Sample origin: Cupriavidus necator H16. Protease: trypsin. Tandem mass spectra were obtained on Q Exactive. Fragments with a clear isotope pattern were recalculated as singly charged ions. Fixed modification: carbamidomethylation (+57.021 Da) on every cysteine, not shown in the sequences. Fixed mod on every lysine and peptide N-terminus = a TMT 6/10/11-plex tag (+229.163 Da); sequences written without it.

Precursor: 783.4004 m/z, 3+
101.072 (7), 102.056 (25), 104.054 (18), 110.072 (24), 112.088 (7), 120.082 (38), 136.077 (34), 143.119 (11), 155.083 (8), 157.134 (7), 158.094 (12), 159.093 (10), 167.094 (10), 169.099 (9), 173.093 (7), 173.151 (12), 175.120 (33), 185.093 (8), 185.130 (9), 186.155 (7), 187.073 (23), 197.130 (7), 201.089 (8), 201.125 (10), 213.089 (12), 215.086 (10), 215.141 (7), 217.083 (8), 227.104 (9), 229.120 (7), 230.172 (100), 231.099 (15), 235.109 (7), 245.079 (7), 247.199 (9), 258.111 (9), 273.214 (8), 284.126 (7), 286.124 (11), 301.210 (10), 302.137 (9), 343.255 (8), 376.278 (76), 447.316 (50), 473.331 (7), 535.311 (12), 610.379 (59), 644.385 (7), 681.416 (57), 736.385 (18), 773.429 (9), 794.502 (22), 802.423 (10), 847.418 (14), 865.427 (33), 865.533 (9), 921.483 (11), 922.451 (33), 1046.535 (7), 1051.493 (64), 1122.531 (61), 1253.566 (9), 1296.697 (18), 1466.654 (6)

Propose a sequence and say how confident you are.
ASFNSEGEAMTEAIAYAK
Probability correct: 99%

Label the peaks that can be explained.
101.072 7 ?
102.056 25 imm. E
104.054 18 imm. M
110.072 24 ?
112.088 7 ?
120.082 38 imm. F
136.077 34 imm. Y
143.119 11 ?
155.083 8 ?
157.134 7 int. AI-CO
158.094 12 ?
159.093 10 ?
167.094 10 ?
169.099 9 ?
173.093 7 int. EA-CO
173.151 12 ?
175.120 33 ?
185.093 8 ?
185.130 9 int. AI
186.155 7 ?
187.073 23 int. EG
197.130 7 ?
201.089 8 int. EA
201.125 10 ?
213.089 12 int. TE-H2O
215.086 10 ?
215.141 7 ?
217.083 8 int. SE
227.104 9 ?
229.120 7 ?
230.172 100 cleaved tag
231.099 15 int. TE
235.109 7 int. SF
245.079 7 ?
247.199 9 ?
258.111 9 int. GEA
273.214 8 a1+
284.126 7 int. TEA-H2O
286.124 11 ?
301.210 10 b1+
302.137 9 int. TEA
343.255 8 ?
376.278 76 y1+
447.316 50 y2+
473.331 7 ?
535.311 12 b3+
610.379 59 y3+
644.385 7 ?
681.416 57 y4+
736.385 18 b5+
773.429 9 ?
794.502 22 y5+
802.423 10 ?
847.418 14 b6-H2O+
865.427 33 b6+
865.533 9 y6+
921.483 11 ?
922.451 33 b7+
1046.535 7 ?
1051.493 64 b8+
1122.531 61 b9+
1253.566 9 b10+
1296.697 18 ?
1466.654 6 ?